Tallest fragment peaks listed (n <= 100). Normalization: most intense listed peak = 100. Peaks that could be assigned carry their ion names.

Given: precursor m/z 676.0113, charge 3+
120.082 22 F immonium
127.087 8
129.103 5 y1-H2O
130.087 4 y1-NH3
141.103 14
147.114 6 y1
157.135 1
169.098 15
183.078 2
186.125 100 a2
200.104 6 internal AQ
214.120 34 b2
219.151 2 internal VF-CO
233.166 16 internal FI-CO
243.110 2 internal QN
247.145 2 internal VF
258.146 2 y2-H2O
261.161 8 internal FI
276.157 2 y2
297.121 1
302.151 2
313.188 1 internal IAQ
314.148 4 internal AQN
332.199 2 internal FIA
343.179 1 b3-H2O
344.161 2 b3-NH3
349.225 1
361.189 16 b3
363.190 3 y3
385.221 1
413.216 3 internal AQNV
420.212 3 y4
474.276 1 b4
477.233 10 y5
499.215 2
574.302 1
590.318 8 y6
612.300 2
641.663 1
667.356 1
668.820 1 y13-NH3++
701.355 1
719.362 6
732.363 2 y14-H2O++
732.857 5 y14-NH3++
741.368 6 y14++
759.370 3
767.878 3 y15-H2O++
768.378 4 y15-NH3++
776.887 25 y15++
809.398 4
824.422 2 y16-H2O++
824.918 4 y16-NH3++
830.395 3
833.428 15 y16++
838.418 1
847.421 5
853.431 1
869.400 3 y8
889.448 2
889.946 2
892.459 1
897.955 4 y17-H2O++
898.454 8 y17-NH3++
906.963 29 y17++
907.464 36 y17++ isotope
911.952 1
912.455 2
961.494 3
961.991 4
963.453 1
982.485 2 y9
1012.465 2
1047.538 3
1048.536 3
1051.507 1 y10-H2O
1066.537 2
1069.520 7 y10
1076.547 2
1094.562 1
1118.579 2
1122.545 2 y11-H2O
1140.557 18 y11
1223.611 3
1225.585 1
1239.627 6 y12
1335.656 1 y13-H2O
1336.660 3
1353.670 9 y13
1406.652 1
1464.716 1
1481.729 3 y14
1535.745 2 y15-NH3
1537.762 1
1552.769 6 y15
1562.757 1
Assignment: NVFIAQNVASLQELGGSEK and a sodium ion in place of a proton (+21.982 Da), position not fixed by the fragments
Chance of being right: 0.90
Could also be: -

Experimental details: Cleaved with trypsin. Acquisition details: instrument Orbitrap Exploris 480, fragmentation HCD.